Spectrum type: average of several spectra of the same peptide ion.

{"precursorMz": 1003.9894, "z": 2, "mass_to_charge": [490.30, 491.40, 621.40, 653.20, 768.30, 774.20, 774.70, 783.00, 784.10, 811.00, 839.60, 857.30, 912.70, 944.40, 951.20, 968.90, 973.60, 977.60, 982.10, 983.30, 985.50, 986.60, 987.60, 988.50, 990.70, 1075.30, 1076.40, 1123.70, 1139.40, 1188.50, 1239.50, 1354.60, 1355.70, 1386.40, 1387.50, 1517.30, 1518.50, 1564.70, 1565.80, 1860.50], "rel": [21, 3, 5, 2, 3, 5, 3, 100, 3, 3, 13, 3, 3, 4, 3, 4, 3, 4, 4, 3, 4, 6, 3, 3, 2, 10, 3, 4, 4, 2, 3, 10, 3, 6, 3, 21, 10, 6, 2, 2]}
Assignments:
- 490.30: y4+
- 491.40: y4+ 13C
- 621.40: y5+
- 653.20: b6+
- 768.30: y6+
- 783.00: y13++
- 839.60: y14++
- 1139.40: y9+
- 1239.50: b11+
- 1354.60: y11+
- 1355.70: y11+ 13C
- 1386.40: b12+
- 1387.50: b12+ 13C
- 1517.30: b13+
- 1518.50: b13+ 13C
- 1564.70: y13+
- 1565.80: y13+ 13C
Best match: C[Pyro-carbamidomethyl]SVLPLSQNQEFMPFVK
Reliability: 0.99
Explained intensity: 72% | Cleavages seen: 7 of 16 | Taxon: Rattus norvegicus | Stretches of unproven order: C1-V3, P5-L6, S7-Q8, N9-E11, P14-K17

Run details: The sample analysed here came from Rattus norvegicus. Peptides were fragmented with CID. Expect fragment mass errors of up to 0.5 m/z.